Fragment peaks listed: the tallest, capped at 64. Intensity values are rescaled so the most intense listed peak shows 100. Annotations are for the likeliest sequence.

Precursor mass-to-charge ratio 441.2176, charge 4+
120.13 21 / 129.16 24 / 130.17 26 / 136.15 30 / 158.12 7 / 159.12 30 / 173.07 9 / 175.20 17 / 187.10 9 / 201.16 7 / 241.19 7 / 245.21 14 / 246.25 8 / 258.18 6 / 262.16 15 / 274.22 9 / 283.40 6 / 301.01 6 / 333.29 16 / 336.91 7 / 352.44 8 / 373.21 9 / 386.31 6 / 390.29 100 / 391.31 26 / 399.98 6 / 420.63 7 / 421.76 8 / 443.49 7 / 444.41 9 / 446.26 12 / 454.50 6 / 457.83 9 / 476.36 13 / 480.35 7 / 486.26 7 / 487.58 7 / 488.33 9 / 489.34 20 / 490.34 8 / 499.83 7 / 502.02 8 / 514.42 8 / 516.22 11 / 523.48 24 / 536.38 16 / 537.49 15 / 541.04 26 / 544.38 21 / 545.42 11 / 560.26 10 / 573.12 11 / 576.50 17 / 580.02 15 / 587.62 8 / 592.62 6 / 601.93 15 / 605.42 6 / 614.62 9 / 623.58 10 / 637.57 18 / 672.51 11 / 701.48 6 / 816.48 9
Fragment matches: y1 175.20, y2 262.16, y3 333.29, y4 390.29, y5 489.34, y6 560.26, b2 258.18, b4 516.22, b6 701.48, b7 816.48, b8^2 502.02, b10^2 601.93, b11^2 637.57, y1-NH3 158.12, y4-NH3 373.21, b2-NH3 241.19, a4 488.33, y2-NH3 or y5^2 245.21, imm W 159.12, y4 M+1 391.31, y5 M+1 490.34
Matches:
- TREEGKDWAEAVGASR [99%]
Modifications: none
Formula: C73H116N24O27
Share of listed intensity explained: 42%
Cleavages seen: 11 of 15
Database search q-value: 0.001
Source protein: Protein PRRC2B (PRRC2B, Q5JSZ5)
Neutral mass: 1760.841 Da
Residues whose order the peaks leave open: T1-R2, G5-K6, A9-E10

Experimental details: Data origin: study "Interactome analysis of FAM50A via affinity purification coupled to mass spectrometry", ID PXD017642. Sample origin: Homo sapiens. Recorded for this sample: strain: HEK-293T/17; material: cells, whole-cell extract; extract: streptavidin affinity purification, on-bead tryptic digest. The digest was prepared with trypsin. The spectra come from Orbitrap Fusion, and fragmentation was by HCD. Fragment masses are of low resolution, good to about 0.5 m/z.